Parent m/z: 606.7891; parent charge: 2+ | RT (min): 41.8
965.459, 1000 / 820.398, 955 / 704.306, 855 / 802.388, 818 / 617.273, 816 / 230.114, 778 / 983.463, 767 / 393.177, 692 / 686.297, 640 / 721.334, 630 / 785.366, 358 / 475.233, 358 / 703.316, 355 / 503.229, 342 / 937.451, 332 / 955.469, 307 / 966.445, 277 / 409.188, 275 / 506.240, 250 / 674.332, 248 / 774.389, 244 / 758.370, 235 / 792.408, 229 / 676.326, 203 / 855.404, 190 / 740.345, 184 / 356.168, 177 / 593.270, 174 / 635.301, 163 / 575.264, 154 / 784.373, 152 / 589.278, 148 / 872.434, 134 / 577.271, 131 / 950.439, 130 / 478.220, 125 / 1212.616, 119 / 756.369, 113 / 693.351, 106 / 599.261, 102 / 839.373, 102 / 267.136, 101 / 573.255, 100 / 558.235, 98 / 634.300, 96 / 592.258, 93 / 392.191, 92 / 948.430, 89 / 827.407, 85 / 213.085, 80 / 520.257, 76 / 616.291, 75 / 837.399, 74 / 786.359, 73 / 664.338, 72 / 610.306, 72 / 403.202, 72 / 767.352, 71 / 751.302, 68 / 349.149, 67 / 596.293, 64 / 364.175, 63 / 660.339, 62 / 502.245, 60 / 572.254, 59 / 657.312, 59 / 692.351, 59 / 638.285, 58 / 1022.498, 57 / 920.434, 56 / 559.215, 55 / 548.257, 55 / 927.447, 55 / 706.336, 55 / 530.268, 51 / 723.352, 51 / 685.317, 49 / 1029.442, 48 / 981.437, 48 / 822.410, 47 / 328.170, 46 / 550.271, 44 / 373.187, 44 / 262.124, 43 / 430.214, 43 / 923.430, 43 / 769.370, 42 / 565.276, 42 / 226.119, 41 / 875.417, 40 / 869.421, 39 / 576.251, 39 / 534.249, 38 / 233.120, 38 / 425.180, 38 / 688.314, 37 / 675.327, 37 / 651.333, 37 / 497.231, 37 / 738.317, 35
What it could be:
* QPFFNSVYPN, confident, 99%
Modified residues: none
Chemical formula: C58H77N13O16
Calculated monoisotopic mass: 1211.5611 Da
Precursor mass error: +2.1 ppm
Explained intensity: 56%
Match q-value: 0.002
Observed mass: 1211.564 Da
Peptide ends: one end was not made by the enzyme
Order taken from the database: Q1-P2, P9-N10
Fragment ions: y(2) = 230.114 | y(3) = 393.177 | b(2) = 226.119 | b(3) = 373.187 | b(4) = 520.257 | b(5) = 634.300 | b(6) = 721.334 | b(7) = 820.398 | b(8) = 983.463 | y(2)-NH3 = 213.085 | b(4)-H2O = 502.245 | b(4)-NH3 = 503.229 | b(5)-H2O = 616.291 | b(5)-NH3 = 617.273 | b(6)-H2O = 703.316 | b(6)-NH3 = 704.306 | b(7)-H2O = 802.388 | b(8)-H2O = 965.459 | b(8)-NH3 = 966.445 | a(7) = 792.408 | a(8) = 955.469 | int(FNS) = 349.149 | int(FFN) = 409.188 | int(PFFN) = 506.240 | int(PFFNS) = 593.270

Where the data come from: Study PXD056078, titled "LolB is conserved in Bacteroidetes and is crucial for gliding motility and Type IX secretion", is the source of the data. The sample is from Flavobacterium johnsoniae. Digestion protease: trypsin. These spectra were measured on timsTOF Pro.